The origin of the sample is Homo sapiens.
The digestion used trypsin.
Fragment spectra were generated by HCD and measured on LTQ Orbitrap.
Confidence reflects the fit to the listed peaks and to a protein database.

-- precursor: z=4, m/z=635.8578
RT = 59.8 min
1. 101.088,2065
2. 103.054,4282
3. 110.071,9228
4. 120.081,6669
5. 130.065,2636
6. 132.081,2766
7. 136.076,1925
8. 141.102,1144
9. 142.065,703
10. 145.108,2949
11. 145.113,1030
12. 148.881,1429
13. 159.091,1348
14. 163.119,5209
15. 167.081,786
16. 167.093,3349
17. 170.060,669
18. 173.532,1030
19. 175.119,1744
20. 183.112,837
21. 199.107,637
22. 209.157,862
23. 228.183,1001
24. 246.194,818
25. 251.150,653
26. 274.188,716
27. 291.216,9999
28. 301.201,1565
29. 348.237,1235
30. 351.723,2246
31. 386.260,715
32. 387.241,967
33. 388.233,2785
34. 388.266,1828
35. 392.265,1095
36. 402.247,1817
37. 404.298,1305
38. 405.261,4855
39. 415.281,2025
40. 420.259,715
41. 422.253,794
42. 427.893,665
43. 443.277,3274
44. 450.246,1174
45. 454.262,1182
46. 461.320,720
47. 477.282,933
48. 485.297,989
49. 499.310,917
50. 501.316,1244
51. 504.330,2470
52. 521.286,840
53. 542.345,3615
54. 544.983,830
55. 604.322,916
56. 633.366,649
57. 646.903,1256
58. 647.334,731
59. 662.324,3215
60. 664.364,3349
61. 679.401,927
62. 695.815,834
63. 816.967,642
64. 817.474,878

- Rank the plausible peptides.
  (+144.10)-QGIVHLDLK(+144.10)PENIMC(+57.02)VNK(+144.10) [99%]

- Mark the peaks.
  y1+ 291.216, imm(H) 110.071, y2+ 405.261, b4+ 542.345, y4+ 664.364, b3+ 443.277, y2-NH3+ 388.233, y3+ 504.330, a3+ 415.281, b9++ 646.903, internal DLK(+144.10) 501.316, b7++ 454.262, b5+ 679.401, b12++ isotope 817.474, b12+++ 544.983, y4-NH3+ 647.334, y1-NH3+ 274.188, b12++ 816.967

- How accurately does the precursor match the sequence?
  The calculated m/z equals 635.8568; accordingly, the error equals +1.6 ppm.